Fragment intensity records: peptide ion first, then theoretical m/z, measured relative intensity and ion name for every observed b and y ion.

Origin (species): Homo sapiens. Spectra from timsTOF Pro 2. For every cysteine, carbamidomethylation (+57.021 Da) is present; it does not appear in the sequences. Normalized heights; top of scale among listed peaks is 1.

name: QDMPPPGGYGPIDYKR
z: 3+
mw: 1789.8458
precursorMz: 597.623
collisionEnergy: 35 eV
#MZ,norm. int.,Ion
375.133,0.84,b3
396.224,0.92,y6^2
466.277,0.74,y3
472.186,0.53,b4
563.288,0.37,y10^2
569.239,1.00,b5
581.304,0.47,y4
611.814,0.86,y11^2
660.341,0.76,y12^2
694.388,0.52,y5
708.867,0.81,y13^2
780.334,0.60,b8
791.441,0.50,y6
831.901,0.48,y15^2
848.462,0.64,y7
943.398,0.46,b9
1011.526,0.30,y8
1068.547,0.48,y9
1125.569,0.36,y10
1222.621,0.37,y11
1319.674,0.47,y12

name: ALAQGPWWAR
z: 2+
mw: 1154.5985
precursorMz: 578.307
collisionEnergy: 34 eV
#MZ,norm. int.,Ion
246.156,0.26,y2
384.224,0.04,b4
432.235,0.18,y3
618.315,0.18,y4
715.367,0.53,y5
772.389,1.00,y6
900.448,0.30,y7
971.485,0.33,y8
1084.569,0.14,y9

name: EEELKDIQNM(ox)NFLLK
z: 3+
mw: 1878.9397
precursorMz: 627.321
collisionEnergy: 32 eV
#MZ,norm. int.,Ion
373.281,0.80,y3
512.268,1.00,y8^2
520.349,0.70,y4
634.392,0.79,y5
744.341,0.79,b6
781.428,0.54,y6
811.435,0.58,y13^2
857.425,0.49,b7
895.471,0.51,y7
985.484,0.66,b8
1251.640,0.31,y10

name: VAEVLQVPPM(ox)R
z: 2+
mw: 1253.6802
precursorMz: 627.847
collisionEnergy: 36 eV
#MZ,norm. int.,Ion
300.155,0.42,b3
399.224,0.86,b4
512.308,0.85,b5
516.260,0.62,y4
615.328,0.69,y5
739.435,0.29,b7
743.387,1.00,y6
836.488,0.37,b8
856.471,0.10,y7
955.539,0.12,y8

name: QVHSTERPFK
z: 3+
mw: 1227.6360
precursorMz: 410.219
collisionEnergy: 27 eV
#MZ,norm. int.,Ion
294.181,1.00,y2
391.234,0.82,y3
452.225,0.86,b4
501.262,0.19,y8^2
676.378,0.67,y5
777.425,0.12,y6
838.417,0.66,b7
864.457,0.41,y7
1001.516,0.33,y8